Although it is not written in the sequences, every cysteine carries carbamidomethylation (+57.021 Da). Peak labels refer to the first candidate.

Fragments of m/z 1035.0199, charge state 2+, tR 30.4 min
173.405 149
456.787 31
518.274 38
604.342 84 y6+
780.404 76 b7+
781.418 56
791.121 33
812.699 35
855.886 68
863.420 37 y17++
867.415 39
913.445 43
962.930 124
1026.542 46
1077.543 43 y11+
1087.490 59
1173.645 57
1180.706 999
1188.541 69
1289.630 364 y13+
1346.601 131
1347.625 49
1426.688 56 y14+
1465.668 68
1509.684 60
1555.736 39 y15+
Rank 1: LMVGLEHPDSGTIDVGSSVR - fairly confident
Calculated monoisotopic mass: 2068.0259 Da | Explained intensity: 24% | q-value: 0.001 | Protein's organism: Ferrimicrobium acidiphilum | Stretches of unproven order: L1-V3, G4-L5, P8-D9, S10-D14, V15-R20

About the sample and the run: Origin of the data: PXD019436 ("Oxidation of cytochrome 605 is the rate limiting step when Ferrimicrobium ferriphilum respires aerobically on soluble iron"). Biological source: Ferrimicrobium acidiphilum DSM 19497. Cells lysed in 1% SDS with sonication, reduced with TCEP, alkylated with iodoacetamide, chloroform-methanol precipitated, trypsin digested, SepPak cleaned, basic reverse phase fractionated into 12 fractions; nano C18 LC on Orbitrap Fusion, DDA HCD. Conditions of this sample: strain: DSM 19497; material: cells. Digest: trypsin. The instrument in this experiment was Orbitrap Fusion; ions were fragmented by HCD.